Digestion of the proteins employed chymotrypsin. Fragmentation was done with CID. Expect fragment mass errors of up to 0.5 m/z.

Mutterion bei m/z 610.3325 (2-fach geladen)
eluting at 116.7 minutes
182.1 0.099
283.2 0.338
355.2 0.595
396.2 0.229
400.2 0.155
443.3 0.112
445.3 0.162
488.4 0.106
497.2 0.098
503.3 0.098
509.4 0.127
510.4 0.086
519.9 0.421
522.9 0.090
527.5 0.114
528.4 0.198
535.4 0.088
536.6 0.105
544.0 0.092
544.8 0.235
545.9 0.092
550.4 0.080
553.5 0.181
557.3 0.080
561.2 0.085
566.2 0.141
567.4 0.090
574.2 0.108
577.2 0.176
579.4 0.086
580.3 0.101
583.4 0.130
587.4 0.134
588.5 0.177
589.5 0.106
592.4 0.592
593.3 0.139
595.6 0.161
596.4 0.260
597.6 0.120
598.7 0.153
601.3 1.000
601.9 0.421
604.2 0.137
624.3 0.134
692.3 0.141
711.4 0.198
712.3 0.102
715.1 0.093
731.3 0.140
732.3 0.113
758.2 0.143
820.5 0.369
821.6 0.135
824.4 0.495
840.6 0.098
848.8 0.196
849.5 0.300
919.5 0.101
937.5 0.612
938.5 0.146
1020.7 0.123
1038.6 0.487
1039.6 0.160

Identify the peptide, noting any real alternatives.
VVSNPVDILTY [99%]

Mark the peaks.
mz,ion
601.3,prec-H2O(2+)
937.5,b9
824.4,b8
1038.6,b10
820.5,y7
283.2,y2
596.4,b6
396.2,y3
711.4,b7
1039.6,b10 13C
400.2,b4
938.5,b9 13C
821.6,y7 13C
624.3,y5
509.4,y4
1020.7,b10-H2O
712.3,b7 13C
919.5,b9-H2O
182.1,y1
497.2,b5
579.4,b6-NH3

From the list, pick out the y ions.
y1, y2, y3, y4, y5 and y7.

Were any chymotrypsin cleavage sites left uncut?
1 left uncut: after L9.

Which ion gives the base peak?
m/z 601.3 is prec-H2O(2+): the whole peptide after loss of water.

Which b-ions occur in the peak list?
b4, b5, b6, b7, b8, b9 and b10.